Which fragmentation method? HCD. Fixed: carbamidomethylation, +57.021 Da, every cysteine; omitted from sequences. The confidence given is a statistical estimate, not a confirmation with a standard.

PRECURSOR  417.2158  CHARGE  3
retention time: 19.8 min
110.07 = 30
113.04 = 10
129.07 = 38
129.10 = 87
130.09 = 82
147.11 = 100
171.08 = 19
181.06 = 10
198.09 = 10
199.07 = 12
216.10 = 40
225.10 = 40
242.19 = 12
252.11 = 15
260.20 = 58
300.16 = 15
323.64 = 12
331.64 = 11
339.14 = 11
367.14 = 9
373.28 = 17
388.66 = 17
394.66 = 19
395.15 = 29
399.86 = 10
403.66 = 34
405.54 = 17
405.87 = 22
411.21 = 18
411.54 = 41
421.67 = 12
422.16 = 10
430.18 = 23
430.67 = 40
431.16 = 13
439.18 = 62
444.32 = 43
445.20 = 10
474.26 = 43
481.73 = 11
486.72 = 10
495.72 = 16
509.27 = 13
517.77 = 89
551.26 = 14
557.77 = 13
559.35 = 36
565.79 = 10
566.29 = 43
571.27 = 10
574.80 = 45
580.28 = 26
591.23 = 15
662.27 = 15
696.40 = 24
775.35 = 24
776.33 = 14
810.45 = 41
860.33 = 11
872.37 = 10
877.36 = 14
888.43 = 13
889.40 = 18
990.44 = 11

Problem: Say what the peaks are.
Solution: y1 +K 147.11 | y2 +L 260.20 | y3 +L 373.28 | y4 +A 444.32 | y5 +D 559.35 | y6 +H 696.40 | y7 +N 810.45 | y8++ +H 474.26 | y9++ +S 517.77 | y10++ +N 574.80 | b2 +TN 216.10 | b7++ 403.66 | b8 +A 877.36 | b8++ 439.18 | b9 +L 990.44 | b9++ 495.72 | y1-H2O 129.10 | y1-NH3 130.09 | y2-H2O 242.19 | y10-H2O++ 565.79 | y10-NH3++ 566.29 | b2-H2O 198.09 | b2-NH3 199.07 | b7-H2O++ 394.66 | b7-NH3++ 395.15 | b8-NH3 860.33 | b8-H2O++ 430.18 | b8-NH3++ 430.67 | b9-H2O++ 486.72 | prec-H2O+++ 411.21 | prec-NH3+++ 411.54 | internal SH 225.10 | internal HN 252.11 | internal DAL 300.16 | internal NSH 339.14 | internal NHD 367.14 | H immonium 110.07

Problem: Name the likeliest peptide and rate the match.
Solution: TNSHNHDALLK, probability 0.99

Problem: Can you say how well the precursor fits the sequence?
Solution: The deviation from the calculated m/z of 417.2143 is +3.6 ppm.

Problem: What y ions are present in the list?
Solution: y1, y2, y3, y4, y5, y6, y7, y8, y9 and y10.